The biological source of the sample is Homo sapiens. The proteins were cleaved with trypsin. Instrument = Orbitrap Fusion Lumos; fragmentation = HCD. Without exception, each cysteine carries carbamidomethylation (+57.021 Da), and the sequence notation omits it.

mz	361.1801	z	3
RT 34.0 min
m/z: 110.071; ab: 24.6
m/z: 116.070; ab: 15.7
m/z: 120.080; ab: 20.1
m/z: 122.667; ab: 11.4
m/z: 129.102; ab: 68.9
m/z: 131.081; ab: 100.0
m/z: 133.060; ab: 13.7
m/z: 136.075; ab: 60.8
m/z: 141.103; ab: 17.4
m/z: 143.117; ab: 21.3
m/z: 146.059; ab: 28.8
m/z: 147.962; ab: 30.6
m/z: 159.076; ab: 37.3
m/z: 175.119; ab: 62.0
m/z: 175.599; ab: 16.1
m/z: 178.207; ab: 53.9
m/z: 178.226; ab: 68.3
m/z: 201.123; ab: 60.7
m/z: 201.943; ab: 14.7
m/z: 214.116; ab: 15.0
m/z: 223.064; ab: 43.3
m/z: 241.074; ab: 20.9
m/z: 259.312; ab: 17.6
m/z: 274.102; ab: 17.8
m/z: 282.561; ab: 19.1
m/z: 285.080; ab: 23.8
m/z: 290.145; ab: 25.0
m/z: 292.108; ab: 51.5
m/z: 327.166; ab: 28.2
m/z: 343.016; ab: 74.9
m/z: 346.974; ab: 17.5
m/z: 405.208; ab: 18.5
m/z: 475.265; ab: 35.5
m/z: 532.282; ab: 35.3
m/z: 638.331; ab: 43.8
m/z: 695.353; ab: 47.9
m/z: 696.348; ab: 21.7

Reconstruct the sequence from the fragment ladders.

The precursor, m/z 361.1801 with charge state 3+, has neutral mass 1080.518 Da.

y fragments, read from the C-terminus, starting with one water and one proton (19.018):
y1 175.119: +156.101 = R
y2 290.145: +115.026 = D
y(n) 532.282: +242.137 = a gap that may be E + L/I, or K + N (this step gives no order)
y(n) 695.353: +163.071 = Y
Interval from the last y ion to the full peptide (MH+): 386.17 = an unresolved gap

b ladder (N-terminus first), start = proton (1.007):
b2 159.076: +158.069 = a gap that may be A + S, or G + T (this step gives no order)
b3 274.102: +115.026 = D

Joining the ladders at b 274.102 and y 695.353: 113.08 = L/I

These singly charged ions give only part of the sequence: [158.069 Da]DLY[242.137 Da]DR. Leu and Ile weigh the same, so both are written L.

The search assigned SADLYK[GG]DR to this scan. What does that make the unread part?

158.069 Da is SA, whose residues add up to 158.069.
242.137 Da is K[GG], whose residues add up to 242.138.
Total: 1080.520 Da calculated, 1080.518 Da from the precursor.

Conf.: very high
Annotation:
131.081: a2
136.075: imm. Y
159.076: b2
175.119: y1
274.102: b3
290.145: y2
532.282: y3
695.353: y4